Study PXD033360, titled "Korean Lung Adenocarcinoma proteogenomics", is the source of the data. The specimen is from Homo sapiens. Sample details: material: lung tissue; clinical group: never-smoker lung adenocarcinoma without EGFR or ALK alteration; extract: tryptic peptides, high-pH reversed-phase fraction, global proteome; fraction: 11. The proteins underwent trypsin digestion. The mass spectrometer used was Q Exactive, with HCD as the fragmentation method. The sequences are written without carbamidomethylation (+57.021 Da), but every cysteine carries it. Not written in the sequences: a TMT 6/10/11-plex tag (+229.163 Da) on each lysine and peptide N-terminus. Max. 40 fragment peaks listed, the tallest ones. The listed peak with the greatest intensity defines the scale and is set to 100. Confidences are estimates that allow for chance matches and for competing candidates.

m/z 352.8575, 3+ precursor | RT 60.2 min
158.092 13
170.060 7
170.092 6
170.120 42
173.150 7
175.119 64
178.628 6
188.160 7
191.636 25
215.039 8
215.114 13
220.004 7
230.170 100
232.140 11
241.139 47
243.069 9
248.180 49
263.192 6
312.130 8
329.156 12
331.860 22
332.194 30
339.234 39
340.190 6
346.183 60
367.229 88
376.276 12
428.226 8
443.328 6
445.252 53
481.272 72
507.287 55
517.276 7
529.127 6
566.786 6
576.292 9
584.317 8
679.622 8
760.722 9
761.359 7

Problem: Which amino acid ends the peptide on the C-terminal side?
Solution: That is arginine (R).

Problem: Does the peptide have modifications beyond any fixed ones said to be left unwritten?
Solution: None.

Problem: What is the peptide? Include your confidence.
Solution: {"HNMVNGR": "high"}

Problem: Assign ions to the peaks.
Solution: y1-NH3 = 158.092, y1 = 175.119, y2-NH3 = 215.114, whole tag = 230.170, y2 = 232.140, b2(2+) = 241.139, y3-NH3 = 329.156, a1 = 339.234, y3 = 346.183, b1 = 367.229, y4-NH3 = 428.226, y4 = 445.252, b2 = 481.272, y5 = 576.292, a3 = 584.317

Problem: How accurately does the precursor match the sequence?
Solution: The calculated m/z comes out at 352.8572, for an error of +0.9 ppm.

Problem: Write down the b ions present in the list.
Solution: b1 and b2.